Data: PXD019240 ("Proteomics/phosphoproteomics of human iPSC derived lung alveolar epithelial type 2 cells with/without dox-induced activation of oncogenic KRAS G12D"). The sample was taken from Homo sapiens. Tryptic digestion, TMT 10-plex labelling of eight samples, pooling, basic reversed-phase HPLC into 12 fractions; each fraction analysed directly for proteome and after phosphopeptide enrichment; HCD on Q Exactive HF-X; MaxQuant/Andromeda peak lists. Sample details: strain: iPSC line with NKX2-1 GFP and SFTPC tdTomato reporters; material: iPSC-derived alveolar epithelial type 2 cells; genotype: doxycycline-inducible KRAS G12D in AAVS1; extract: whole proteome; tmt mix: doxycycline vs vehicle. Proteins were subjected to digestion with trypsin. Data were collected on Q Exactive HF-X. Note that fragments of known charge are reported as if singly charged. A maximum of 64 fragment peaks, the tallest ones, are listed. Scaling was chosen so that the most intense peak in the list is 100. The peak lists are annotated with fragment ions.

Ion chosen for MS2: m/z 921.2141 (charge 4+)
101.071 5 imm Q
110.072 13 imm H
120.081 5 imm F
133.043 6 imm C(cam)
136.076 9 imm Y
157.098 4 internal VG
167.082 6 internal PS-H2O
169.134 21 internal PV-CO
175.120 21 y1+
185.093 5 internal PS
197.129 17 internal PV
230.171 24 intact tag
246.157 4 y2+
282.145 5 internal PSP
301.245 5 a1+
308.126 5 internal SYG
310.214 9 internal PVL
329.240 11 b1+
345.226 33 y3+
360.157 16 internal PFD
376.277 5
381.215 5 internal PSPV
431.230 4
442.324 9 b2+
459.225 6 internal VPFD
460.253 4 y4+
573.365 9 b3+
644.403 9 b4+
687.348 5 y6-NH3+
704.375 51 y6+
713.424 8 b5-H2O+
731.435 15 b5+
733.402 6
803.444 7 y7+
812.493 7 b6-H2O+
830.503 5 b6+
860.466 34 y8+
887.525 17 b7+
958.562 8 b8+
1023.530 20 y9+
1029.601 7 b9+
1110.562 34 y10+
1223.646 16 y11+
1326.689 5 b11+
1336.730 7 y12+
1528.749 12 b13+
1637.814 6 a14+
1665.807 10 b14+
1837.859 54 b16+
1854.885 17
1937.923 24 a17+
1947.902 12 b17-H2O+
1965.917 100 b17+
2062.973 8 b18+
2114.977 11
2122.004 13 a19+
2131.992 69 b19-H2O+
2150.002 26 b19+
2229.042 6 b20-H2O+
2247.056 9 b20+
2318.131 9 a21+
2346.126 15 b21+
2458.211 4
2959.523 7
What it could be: {"(+229.16)-VLMASVGAAC(+57.02)HSDHGDQPSPVLLSYGVPFDVAR": "99%"}
Explained intensity: 94%; Protein match: Selenocysteine lyase (SCLY, Q96I15); Position in protein: 379-411; Order not fixed by the main ion series: C10-H11, S12-D13, G15-D16, P28-F29